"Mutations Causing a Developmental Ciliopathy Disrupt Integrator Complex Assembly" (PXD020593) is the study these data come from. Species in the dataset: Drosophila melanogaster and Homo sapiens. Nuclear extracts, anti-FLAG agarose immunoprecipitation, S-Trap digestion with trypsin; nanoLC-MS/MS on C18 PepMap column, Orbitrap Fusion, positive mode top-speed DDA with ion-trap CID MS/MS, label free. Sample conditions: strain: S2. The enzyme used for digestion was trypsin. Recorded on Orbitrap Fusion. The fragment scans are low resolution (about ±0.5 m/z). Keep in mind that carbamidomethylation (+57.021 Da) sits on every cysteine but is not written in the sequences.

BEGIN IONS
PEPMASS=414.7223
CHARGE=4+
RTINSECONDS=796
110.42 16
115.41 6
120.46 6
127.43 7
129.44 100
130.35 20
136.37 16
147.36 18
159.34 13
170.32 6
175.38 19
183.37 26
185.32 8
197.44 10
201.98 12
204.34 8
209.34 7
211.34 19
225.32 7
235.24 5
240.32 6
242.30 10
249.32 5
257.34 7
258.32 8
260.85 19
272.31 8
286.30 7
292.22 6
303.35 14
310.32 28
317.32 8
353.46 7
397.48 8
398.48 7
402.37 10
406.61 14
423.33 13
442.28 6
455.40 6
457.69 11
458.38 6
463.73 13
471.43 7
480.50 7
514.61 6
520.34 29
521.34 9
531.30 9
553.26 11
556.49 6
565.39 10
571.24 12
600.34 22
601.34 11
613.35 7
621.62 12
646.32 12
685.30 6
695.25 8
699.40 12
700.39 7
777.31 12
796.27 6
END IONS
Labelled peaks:
175.38 → y1 +R
303.35 → y2 +K
402.37 → y3 +V
201.98 → y3²⁺
531.30 → y4 +E
646.32 → y5 +D
777.31 → y6 +M
457.69 → y7²⁺ +H
565.39 → y9²⁺ +TN
286.30 → y2-NH3
159.34 → imm(W)
Top hit: KVWLTNHMDEVKR - almost certain
Theoretical neutral mass: 1654.8613 Da
Bond coverage: 8 of 12
Organism: Drosophila melanogaster
Measured neutral mass: 1654.860 Da
Residues whose order the peaks leave open: K1-L4, T5-N6